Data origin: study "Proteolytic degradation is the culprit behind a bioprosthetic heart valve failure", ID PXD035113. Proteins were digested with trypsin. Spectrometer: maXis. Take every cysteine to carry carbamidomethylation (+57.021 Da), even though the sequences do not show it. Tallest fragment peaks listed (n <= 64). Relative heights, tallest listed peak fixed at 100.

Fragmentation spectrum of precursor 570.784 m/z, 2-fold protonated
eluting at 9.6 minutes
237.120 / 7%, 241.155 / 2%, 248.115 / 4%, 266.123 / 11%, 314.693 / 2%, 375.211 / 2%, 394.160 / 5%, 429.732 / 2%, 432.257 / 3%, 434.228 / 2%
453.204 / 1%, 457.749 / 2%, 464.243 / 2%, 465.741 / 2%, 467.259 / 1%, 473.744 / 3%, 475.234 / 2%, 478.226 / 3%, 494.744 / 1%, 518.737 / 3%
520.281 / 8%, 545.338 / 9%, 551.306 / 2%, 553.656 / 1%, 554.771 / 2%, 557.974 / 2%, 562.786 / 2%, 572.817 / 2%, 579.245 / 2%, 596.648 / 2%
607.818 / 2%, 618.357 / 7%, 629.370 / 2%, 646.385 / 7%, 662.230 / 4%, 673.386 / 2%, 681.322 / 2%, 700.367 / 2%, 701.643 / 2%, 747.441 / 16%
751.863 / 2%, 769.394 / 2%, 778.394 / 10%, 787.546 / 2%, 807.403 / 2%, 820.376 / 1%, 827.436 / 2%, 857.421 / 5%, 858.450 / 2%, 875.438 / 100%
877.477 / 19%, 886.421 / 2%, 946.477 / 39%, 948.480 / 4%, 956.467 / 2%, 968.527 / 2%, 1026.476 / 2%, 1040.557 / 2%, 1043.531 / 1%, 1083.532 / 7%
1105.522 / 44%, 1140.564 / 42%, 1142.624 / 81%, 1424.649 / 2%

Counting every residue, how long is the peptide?
The peptide is 11 residues long.

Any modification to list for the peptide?
No modifications to list.

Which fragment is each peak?
- 618.357: y6
- 778.394: y7 +C
- 875.438: y8 +P
- 946.477: y9 +A
- 473.744: y9++
- 1083.532: y10 +H
- 266.123: b3 +GHA
- 857.421: y8-H2O
- 248.115: b3-H2O
- 1140.564: parent

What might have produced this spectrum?
- GHAPCSSVLGR (prob. 0.99)

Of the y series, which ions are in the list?
y6, y7, y8, y9 and y10.